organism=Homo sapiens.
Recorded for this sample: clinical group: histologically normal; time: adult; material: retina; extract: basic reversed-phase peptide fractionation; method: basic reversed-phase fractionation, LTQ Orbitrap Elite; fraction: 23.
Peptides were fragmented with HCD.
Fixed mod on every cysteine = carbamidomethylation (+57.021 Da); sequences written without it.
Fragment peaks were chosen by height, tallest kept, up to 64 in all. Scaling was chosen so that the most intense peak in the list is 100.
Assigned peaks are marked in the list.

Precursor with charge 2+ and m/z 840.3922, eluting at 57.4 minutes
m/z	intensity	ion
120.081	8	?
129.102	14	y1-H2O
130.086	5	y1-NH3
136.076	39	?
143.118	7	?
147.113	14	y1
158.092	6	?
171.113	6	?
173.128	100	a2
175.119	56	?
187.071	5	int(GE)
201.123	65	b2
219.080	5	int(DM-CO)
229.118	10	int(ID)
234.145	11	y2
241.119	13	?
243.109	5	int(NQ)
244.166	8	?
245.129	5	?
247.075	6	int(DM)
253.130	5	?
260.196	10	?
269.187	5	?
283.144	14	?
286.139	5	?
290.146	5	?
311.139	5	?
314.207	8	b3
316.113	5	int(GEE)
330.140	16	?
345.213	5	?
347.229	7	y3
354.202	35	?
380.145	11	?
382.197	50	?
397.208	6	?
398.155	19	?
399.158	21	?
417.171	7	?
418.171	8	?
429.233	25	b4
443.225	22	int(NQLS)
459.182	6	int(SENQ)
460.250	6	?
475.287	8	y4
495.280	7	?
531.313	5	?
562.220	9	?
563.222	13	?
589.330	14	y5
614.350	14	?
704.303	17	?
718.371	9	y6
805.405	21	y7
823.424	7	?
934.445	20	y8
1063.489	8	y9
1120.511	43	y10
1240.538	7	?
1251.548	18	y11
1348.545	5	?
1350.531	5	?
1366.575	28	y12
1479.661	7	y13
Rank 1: SIIDMGEESENQLSK
Confidence in the match: 0.99
Also possible: -
Formula: C68H114N18O29S | Explained intensity: 51% | Protein: Calcium-dependent secretion activator 1 (CADPS, Q9ULU8) | Residues: 377-391 | Measured neutral mass: 1678.770 Da